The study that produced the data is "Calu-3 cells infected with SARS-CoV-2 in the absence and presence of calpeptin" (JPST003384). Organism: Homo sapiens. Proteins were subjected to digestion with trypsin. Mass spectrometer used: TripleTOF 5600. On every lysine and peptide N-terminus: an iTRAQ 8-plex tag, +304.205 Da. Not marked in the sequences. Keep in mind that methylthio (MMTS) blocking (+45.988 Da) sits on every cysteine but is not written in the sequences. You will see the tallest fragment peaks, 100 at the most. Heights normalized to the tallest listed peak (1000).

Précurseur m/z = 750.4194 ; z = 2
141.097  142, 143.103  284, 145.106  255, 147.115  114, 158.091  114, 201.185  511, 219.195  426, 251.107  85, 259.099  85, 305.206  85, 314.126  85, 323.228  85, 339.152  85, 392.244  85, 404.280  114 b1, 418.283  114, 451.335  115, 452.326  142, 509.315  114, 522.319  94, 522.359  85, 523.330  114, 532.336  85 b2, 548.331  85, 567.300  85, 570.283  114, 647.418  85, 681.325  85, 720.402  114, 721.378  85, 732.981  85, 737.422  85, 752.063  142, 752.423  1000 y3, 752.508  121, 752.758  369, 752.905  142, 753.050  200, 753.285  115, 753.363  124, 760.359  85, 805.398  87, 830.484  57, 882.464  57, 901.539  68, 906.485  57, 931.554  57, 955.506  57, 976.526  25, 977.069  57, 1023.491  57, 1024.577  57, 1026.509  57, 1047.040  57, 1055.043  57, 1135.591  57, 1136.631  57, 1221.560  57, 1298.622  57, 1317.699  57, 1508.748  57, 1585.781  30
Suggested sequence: VQDTDWK
Confidence: 65%
Next best: n/a